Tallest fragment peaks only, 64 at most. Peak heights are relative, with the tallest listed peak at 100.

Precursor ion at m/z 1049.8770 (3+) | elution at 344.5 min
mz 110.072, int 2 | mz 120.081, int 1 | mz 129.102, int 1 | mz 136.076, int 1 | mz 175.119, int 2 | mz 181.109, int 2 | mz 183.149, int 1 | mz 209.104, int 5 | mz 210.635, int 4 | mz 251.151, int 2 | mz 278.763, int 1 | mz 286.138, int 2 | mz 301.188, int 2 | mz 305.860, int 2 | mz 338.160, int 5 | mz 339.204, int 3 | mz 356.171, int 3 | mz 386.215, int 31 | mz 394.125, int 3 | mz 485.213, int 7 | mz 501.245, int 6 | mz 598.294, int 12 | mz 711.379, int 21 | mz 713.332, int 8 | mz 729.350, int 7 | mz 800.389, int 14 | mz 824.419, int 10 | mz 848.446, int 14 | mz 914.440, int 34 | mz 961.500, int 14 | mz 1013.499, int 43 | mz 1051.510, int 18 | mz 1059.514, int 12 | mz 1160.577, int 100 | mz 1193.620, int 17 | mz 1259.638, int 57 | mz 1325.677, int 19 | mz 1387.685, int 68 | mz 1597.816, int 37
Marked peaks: H immonium = 110.072 | F immonium = 120.081 | y1 = 175.119 | a2 = 181.109 | b2 = 209.104 | internal-IH = 251.151 | b3-18 = 338.160 | internal-PIQ = 339.204 | b3 = 356.171 | y4 = 386.215 | b4 = 485.213 | y5 = 501.245 | b5 = 598.294 | b6 = 711.379 | y7 = 729.350 | y8 = 800.389 | b14(2+) = 824.419 | b7 = 848.446 | y9 = 914.440 | y10 = 1013.499 | y11 = 1160.577 | b10 = 1193.620 | y12 = 1259.638 | y13 = 1387.685 | y15 = 1597.816
Rank 1: HAFEIIHLMTDKNPIQVFVNAVEN[+0.9840]GGPR (near certain)
Modifications: deamidation on N24; Share of listed intensity explained: 85%; Backbone bonds with an ion: 19 of 27; Protein: 40S ribosomal protein S5, putative (BN1205_102420, B9PPE8); Protein positions: 83-110; Species: Toxoplasma gondii

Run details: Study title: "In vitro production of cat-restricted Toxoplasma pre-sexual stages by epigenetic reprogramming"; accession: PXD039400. The study covers Homo sapiens and Toxoplasma gondii RH. Recorded for this sample: strain: RH AP2XII-1 mAID / AP2XI-2 mAID; material: infected human foreskin fibroblast cells; genotype: AP2XII-1 and AP2XI-2 conditional double knockdown (auxin-inducible degron); treatment: indole-3-acetic acid (AP2 depletion); time: 48 h; medium: DMEM with 10% fetal bovine serum. The sample was digested using trypsin. Mass spectrometer used: Q Exactive HF.